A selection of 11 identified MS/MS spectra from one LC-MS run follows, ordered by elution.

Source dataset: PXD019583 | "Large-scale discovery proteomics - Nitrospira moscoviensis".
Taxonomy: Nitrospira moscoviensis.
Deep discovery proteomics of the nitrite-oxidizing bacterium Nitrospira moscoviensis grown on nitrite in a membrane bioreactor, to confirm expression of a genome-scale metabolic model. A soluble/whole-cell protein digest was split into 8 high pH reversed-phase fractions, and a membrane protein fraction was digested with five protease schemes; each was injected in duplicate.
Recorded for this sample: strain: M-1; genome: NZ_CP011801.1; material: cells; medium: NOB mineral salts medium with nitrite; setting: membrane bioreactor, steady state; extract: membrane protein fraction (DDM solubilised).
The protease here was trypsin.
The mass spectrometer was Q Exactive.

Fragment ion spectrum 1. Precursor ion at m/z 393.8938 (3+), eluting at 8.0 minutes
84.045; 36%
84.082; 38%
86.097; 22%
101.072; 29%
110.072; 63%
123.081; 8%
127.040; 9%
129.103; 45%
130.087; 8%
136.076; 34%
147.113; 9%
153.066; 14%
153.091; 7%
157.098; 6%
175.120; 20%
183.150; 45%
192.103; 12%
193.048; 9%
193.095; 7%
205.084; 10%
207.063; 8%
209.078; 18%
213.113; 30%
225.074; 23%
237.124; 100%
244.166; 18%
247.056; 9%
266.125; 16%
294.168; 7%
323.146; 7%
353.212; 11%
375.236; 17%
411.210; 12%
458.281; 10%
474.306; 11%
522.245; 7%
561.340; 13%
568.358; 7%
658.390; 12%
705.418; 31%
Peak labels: 84.08 -> imm. K-NH3, 86.10 -> imm. L/I, 110.07 -> imm. H, 129.10 -> y1-H2O, 130.09 -> y1-NH3, 136.08 -> imm. Y, 147.11 -> y1, 237.12 -> a2, 244.17 -> y2, 353.21 -> y6^2, 458.28 -> y8^2, 568.36 -> y5, 705.42 -> y6
Possible peptides:
- TYPIHRPAPK, probability 99%
Observed mass: 1178.660 Da
Residues whose order the peaks leave open: T1-Y2, P3-I4, R6-A8

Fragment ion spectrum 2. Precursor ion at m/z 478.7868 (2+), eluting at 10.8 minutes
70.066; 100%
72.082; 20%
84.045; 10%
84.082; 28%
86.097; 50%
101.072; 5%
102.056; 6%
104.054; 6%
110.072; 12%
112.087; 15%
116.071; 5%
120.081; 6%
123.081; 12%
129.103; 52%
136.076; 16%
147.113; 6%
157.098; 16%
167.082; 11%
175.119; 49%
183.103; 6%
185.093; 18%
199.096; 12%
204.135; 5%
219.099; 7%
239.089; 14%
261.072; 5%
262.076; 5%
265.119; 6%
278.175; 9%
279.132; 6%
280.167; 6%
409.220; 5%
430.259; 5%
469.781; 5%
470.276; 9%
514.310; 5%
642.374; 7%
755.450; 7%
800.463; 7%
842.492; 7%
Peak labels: 70.07 -> imm. P, 84.05 -> imm. Q-NH3, 86.10 -> imm. L/I, 101.07 -> imm. Q, 112.09 -> imm. R-NH3, 157.10 -> a2, 167.08 -> b2-H2O, 175.12 -> y1, 185.09 -> b2, 280.17 -> b3-H2O, 430.26 -> y7^2, 469.78 -> precursor-H2O^2, 470.28 -> precursor-NH3^2, 514.31 -> y4-NH3, 642.37 -> y5-NH3, 755.45 -> y6-NH3, 842.49 -> y7-NH3
Possible peptides:
- PSLQSLRR, probability 90%
Observed mass: 955.559 Da
Residues whose order the peaks leave open: L3-R7

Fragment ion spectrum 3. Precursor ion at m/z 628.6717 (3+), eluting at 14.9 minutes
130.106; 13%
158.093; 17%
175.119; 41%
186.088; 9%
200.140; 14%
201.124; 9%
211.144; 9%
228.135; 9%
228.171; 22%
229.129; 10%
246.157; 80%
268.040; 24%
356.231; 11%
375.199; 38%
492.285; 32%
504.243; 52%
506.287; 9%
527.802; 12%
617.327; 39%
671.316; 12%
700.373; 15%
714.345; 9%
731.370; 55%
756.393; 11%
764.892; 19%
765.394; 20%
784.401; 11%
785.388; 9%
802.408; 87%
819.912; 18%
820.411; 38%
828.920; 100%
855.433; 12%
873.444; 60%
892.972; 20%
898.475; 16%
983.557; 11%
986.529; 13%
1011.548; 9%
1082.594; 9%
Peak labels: 158.09 -> y1-NH3, 175.12 -> y1, 186.09 -> int AN, 200.14 -> int NL-CO, 211.14 -> b2-NH3, 228.14 -> int NL, 228.17 -> b2, 229.13 -> y2-NH3, 246.16 -> y2, 356.23 -> b3, 375.20 -> y3, 504.24 -> y4, 506.29 -> b8^2, 617.33 -> y5, 700.37 -> y12^2, 714.35 -> y6-NH3, 731.37 -> y6, 764.89 -> y13^2, 765.39 -> y13^2 isotope, 784.40 -> y7-H2O, 785.39 -> y7-NH3, 802.41 -> y7, 820.41 -> y14-NH3^2, 828.92 -> y14^2, 873.44 -> y8, 892.97 -> y15^2, 898.48 -> b7, 986.53 -> y9, 1082.59 -> b9
Possible peptides:
- VKQEREQLAANLEEAR, probability 99%
Observed mass: 1882.993 Da
Residues whose order the peaks leave open: R5-Q7

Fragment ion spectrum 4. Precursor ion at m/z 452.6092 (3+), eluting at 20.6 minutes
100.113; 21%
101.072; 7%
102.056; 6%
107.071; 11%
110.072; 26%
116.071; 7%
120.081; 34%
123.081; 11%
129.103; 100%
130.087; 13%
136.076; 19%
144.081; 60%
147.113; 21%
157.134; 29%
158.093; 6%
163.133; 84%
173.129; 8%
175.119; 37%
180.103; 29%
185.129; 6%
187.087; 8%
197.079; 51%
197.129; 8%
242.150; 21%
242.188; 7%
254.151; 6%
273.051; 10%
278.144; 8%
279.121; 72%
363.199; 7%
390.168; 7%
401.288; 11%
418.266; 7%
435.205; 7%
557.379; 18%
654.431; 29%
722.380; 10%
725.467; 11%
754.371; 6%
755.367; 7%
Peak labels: 102.06 -> imm. E, 158.09 -> y1-NH3, 175.12 -> y1, 197.13 -> b2-CH4SO, 390.17 -> b3, 401.29 -> y3, 557.38 -> y5, 654.43 -> y6, 725.47 -> y7
Possible peptides:
- LM(ox)ELKAPGVIIR, probability 90%
Observed mass: 1354.806 Da
Residues whose order the peaks leave open: L1-E3, L4-K5, G8-V9

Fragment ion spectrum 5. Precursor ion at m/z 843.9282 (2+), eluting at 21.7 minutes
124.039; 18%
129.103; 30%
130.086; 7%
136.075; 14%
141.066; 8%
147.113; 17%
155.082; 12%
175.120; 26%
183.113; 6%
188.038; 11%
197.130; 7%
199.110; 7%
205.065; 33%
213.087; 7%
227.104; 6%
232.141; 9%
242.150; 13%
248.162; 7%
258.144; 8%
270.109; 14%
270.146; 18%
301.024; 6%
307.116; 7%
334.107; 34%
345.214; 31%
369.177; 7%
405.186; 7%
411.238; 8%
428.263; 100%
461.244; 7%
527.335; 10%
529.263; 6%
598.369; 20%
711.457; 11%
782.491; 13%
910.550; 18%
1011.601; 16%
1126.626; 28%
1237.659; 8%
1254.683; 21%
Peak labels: 141.07 -> b2-CH4SO, 175.12 -> y1, 197.13 -> int VP, 205.07 -> b2, 232.14 -> y2, 270.11 -> b3-CH4SO, 334.11 -> b3, 369.18 -> b4-CH4SO, 411.24 -> y4-NH3, 428.26 -> y4, 527.34 -> y5, 598.37 -> y6, 711.46 -> y7, 782.49 -> y8, 910.55 -> y10, 1011.60 -> y11, 1126.63 -> y12, 1237.66 -> y13-NH3, 1254.68 -> y13
Possible peptides:
- GM(ox)EVQDTGAAIAVPVGR, probability 99%
Observed mass: 1685.842 Da
Residues whose order the peaks leave open: G1-M2, G8-A9, P14-V15

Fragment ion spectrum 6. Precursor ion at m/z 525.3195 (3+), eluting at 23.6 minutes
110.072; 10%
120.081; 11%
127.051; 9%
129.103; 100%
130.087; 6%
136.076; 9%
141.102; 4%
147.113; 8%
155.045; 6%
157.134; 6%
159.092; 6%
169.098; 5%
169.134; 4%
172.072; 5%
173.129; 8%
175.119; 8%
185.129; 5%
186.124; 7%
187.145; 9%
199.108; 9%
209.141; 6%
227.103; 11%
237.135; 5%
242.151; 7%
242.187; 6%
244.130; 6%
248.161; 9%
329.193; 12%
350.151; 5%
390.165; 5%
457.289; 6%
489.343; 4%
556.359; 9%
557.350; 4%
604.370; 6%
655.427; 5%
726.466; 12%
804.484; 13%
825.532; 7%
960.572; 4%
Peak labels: 129.10 -> y1-H2O, 130.09 -> y1-NH3, 147.11 -> y1, 169.13 -> b3-H2O^2, 242.19 -> b2, 248.16 -> y2, 489.34 -> y4, 604.37 -> y5, 804.48 -> y7, 960.57 -> y9
Possible peptides:
- LKLAGMGVSIDKLTK, probability 99%
Observed mass: 1572.937 Da
Residues whose order the peaks leave open: L1-K2, L3-M6, G7-V8, S9-I10, K12-L13
Further peaks fit a co-eluting peptide: GNPEYWVAVVKPGR, 3+, precursor 524.62. Ions: 172.07 -> b2, 175.12 -> y1, 329.19 -> y3, 457.29 -> y4, 556.36 -> y5, 655.43 -> y6, 726.47 -> y7, 825.53 -> y8

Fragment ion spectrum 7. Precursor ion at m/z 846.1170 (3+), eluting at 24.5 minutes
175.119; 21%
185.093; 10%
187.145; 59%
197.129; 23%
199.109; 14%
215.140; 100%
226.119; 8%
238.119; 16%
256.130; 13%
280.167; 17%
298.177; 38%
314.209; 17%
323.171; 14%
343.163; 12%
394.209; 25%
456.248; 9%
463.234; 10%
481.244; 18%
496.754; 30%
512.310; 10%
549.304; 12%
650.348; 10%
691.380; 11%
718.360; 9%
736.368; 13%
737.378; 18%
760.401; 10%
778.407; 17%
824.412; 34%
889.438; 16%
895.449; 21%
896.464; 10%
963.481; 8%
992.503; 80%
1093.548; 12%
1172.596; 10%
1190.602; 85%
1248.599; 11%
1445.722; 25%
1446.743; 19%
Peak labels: 175.12 -> y1, 185.09 -> int SP, 187.15 -> a2, 197.13 -> b2-H2O, 199.11 -> int TP, 215.14 -> b2, 226.12 -> int GPA, 238.12 -> int TPG-H2O, 256.13 -> int TPG, 280.17 -> int PVT-H2O, 298.18 -> int PVT, 314.21 -> b3, 323.17 -> int PGPA, 343.16 -> int ASPS, 394.21 -> int PGPAA, 481.24 -> int PGPAAS, 496.75 -> y10^2, 549.30 -> y5, 650.35 -> y6, 737.38 -> y7, 824.41 -> y8, 895.45 -> y9, 963.48 -> y21^2, 992.50 -> y10, 1093.55 -> y11, 1172.60 -> y12-H2O, 1190.60 -> y12, 1445.72 -> y15
Possible peptides:
- TLVPVTPGPAASPSAPTPASSTSSSLR, probability 99%
Observed mass: 2535.329 Da
Residues whose order the peaks leave open: T1-L2, P4-T6, P7-S12, P13-A15, S23-L26

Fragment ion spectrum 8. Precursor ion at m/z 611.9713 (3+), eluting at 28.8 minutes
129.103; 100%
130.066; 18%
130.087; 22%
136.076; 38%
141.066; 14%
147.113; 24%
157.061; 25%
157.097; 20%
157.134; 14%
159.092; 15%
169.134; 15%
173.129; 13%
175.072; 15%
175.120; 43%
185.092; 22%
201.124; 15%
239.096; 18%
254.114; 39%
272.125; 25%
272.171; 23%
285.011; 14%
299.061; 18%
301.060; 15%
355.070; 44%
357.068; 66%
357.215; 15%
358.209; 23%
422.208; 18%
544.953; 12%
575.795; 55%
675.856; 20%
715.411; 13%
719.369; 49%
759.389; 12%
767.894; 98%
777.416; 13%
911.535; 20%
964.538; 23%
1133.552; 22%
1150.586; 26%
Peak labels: 136.08 -> imm. Y, 157.10 -> int PS-CO, 159.09 -> imm. W, 173.13 -> int SI-CO, 175.07 -> a2, 175.12 -> y1, 185.09 -> int PS, 201.12 -> int SI, 272.13 -> a3, 272.17 -> y2, 575.80 -> y8^2, 675.86 -> y10^2, 719.37 -> y11^2, 759.39 -> y12-NH3^2, 767.89 -> y12^2, 777.42 -> y5, 1133.55 -> y8-NH3, 1150.59 -> y8
Possible peptides:
- SDPPSSIPFEWYRPR, probability 99%
Observed mass: 1832.892 Da
Residues whose order the peaks leave open: S1-P3, S6-I7, P8-E10, W11-R13

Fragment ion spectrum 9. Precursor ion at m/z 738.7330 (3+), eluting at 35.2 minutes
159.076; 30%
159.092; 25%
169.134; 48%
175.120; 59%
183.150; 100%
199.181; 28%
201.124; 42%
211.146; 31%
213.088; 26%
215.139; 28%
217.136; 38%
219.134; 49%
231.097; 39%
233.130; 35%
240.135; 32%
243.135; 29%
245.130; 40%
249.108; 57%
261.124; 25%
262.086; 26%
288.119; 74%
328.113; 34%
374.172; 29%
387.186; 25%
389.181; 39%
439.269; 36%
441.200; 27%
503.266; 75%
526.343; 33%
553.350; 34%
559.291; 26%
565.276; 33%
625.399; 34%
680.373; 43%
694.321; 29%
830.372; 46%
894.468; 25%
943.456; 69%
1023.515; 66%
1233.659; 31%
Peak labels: 231.10 -> y2-H2O, 249.11 -> y2, 262.09 -> b2, 288.12 -> y3-H2O, 328.11 -> int PDD, 387.19 -> y4-H2O, 439.27 -> b4-CH4SO, 441.20 -> int LPDD, 503.27 -> b4, 830.37 -> b7, 943.46 -> b8
Possible peptides:
- M(ox)NKLPDDIIEVGQKLVVGTE, probability 90%
Observed mass: 2213.177 Da
Residues whose order the peaks leave open: M1-N2, K3-L4, P5-D7, I9-G18, T19-E20

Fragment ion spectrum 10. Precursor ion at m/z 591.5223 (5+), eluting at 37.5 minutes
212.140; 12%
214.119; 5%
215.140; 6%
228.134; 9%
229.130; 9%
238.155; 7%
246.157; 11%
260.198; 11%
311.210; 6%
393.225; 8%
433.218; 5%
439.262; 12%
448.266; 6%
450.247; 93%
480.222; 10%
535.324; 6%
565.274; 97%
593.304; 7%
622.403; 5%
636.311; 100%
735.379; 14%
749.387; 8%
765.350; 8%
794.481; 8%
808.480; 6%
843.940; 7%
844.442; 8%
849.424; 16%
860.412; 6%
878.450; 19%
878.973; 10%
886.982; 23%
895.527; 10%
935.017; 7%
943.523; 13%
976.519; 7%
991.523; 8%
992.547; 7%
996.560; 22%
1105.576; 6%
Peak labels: 214.12 -> int NV, 215.14 -> int TL, 228.13 -> int IN, 229.13 -> y2-NH3, 246.16 -> y2, 393.23 -> y3, 433.22 -> y4-NH3, 450.25 -> y4, 565.27 -> y5, 636.31 -> y6, 735.38 -> y7, 849.42 -> y8
Possible peptides:
- (ac)-M(ox)KVILQETLEGVGHLGDLINVADGFAR, probability 85%
Observed mass: 2952.575 Da
Residues whose order the peaks leave open: M1-I19, A26-R27

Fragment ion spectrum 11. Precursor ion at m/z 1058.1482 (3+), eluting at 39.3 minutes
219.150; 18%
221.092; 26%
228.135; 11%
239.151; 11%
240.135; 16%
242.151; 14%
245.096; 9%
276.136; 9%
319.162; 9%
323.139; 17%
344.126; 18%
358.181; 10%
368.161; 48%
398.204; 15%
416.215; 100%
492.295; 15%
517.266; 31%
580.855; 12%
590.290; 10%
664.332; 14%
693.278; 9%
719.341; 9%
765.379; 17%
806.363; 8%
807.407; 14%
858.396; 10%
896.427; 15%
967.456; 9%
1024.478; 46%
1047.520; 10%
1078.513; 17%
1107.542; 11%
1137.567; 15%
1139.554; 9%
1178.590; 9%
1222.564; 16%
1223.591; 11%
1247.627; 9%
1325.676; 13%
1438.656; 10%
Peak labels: 221.09 -> b2, 242.15 -> int IGA, 276.14 -> int FQ, 319.16 -> y3, 344.13 -> int PMD, 368.16 -> b3, 398.20 -> y4-H2O, 416.22 -> y4, 517.27 -> y5, 664.33 -> y6, 765.38 -> y7, 896.43 -> y8, 967.46 -> y9, 1024.48 -> y10, 1137.57 -> y11, 1222.56 -> y22-H2O^2
Possible peptides:
- GYFVEDDGGFQKPMDYWIGAMTFTPDGK, probability 90%
Observed mass: 3171.423 Da
Residues whose order the peaks leave open: G1-Y2, V4-W17, D26-K28